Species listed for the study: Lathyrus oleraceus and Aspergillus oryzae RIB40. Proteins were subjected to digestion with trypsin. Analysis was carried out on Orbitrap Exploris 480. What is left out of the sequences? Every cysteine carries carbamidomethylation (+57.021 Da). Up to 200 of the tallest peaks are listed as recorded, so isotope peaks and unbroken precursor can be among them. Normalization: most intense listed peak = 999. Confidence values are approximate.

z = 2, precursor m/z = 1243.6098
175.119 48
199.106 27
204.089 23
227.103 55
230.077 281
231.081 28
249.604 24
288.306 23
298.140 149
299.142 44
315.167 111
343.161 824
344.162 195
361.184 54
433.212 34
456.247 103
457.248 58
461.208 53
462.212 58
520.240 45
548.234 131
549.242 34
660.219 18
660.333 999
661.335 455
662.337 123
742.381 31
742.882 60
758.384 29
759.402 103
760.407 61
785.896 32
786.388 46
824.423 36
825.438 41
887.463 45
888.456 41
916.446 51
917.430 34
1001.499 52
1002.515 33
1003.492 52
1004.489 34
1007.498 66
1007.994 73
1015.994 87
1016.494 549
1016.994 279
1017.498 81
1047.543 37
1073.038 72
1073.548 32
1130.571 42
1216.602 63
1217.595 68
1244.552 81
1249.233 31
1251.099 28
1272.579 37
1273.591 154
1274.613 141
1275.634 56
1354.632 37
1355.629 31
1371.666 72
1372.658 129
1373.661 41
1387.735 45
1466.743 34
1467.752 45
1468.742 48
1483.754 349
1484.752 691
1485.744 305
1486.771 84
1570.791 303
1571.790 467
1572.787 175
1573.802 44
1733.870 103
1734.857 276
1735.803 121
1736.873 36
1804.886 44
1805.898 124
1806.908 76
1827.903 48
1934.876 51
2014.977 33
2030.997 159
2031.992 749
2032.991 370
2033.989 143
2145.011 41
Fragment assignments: 175.119 (y1+); 361.184 (y3+); 660.333 (y6+); 759.402 (y7+); 887.463 (y8+); 1001.499 (y9+); 1216.602 (y11+); 1273.591 (y12+); 1483.754 (y14+); 742.381 (y14++); 1570.791 (y15+); 785.896 (y15++); 1733.870 (y16+); 1804.886 (y17+); 2030.997 (y19+); 1015.994 (y19++); 230.077 (b2+); 343.161 (b3+); 456.247 (b4+); 916.446 (b8+); 1003.492 (b9+); 1466.743 (y14-NH3+); 1007.498 (y19-NH3++); 315.167 (a3+); 199.106 (int PT); 227.103 (int PE); 298.140 (int PEA); 461.208 (int PEAY); 548.234 (int PEAYS); 231.081 (b2+ isotope); 299.142 (int PEA isotope); 344.162 (b3+ isotope); 457.248 (b4+ isotope); 549.242 (int PEAYS isotope); 661.335 (y6+ isotope); 662.337 (y6+ 2nd isotope); 760.407 (y7+ isotope); 1004.489 (b9+ isotope); 1007.994 (y19-NH3++ isotope); 1217.595 (y11+ isotope); 1467.752 (y14-NH3+ isotope); 1468.742 (y14-NH3+ 2nd isotope); 1571.790 (y15+ isotope); 1572.787 (y15+ 2nd isotope); 1573.802 (y15+ 3rd isotope)
Call: NDILPEAYSPLGSQNQVPTTGER
Probability correct: 0.99
Alternatives: nothing close
Mods: none
Elemental formula: C106H168N30O39
Calculated mass: 2485.2085 Da
Share of listed intensity explained: 54%
Bonds covered: 15 of 22
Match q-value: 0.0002
Protein's organism: Aspergillus oryzae
Residues the ladder does not order: N1-D2, P5-E6, P10-L11, S13-Q14, P18-T20, G21-E22